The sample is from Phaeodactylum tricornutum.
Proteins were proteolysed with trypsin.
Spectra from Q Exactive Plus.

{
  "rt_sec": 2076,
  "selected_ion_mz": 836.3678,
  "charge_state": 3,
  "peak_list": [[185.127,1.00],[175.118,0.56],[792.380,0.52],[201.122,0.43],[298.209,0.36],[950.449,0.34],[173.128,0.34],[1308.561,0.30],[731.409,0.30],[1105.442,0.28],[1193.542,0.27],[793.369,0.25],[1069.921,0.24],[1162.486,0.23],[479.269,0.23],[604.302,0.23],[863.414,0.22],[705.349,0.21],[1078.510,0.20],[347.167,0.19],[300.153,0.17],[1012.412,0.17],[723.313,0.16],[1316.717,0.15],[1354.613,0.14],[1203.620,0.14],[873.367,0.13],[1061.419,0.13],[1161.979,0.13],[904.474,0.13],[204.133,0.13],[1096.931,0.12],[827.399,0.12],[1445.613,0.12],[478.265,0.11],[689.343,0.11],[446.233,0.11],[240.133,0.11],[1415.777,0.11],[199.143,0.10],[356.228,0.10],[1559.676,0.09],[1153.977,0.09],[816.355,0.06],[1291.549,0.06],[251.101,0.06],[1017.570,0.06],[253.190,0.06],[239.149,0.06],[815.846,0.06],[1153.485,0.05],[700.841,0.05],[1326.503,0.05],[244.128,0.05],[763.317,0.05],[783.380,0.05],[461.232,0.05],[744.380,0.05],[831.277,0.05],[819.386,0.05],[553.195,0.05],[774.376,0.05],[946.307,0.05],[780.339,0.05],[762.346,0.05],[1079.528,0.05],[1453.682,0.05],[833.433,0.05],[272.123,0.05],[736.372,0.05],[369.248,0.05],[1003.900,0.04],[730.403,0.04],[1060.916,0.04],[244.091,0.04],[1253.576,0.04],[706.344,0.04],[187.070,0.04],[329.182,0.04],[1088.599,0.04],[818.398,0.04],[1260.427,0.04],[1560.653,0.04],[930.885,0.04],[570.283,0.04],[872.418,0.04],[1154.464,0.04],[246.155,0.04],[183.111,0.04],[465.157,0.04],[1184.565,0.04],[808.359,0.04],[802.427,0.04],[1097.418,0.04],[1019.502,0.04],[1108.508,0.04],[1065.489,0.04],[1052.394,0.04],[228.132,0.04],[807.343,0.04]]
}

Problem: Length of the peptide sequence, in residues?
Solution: It has 24 residues.

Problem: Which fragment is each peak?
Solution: y1 +R (175.118); y3 +GD (347.167); y4 +V (446.233); y6 +GT (604.302); y7 +T (705.349); y8 +S (792.380); y9 +A (863.414); y10 +S (950.449); y11 +Q (1078.510); y12 +D (1193.542); y13 +D (1308.561); y14 +H (1445.613); y14++ (723.313); y15 +N (1559.676); y15++ (780.339); y16++ +A (815.846); y17++ +D (873.367); y18++ +D (930.885); y19++ +Y (1012.412); y20++ +D (1069.921); y21++ +A (1105.442); y22++ +L (1161.979); b2 +AI (185.127); b3 +L (298.209); b4 +A (369.248); y8-H2O (774.376); y13-NH3 (1291.549); y16-NH3++ (807.343); y19-NH3++ (1003.900); y20-H2O++ (1060.916); y20-NH3++ (1061.419); y21-NH3++ (1096.931); y22-NH3++ (1153.485); int. TV-CO (173.128); int. TV-H2O (183.111); int. AD (187.070); int. TV (201.122); int. DQ (244.091); int. VGD (272.123); int. LAD (300.153); int. ADYD (465.157); y16++ isotope (816.355); y22-NH3++ isotope (1153.977); y22++ isotope (1162.486)

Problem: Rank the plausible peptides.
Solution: AILADYDDANHDDQSASTGTVGDR [almost certain, 99%]

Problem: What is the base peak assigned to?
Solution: The peak at m/z 185.127 belongs to b2, i.e. the first 2 residues (AI), charge 1+.

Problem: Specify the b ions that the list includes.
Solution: b2, b3 and b4.

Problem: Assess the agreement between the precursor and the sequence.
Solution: Referenced to the computed m/z of 836.3687, the error is -1.1 ppm.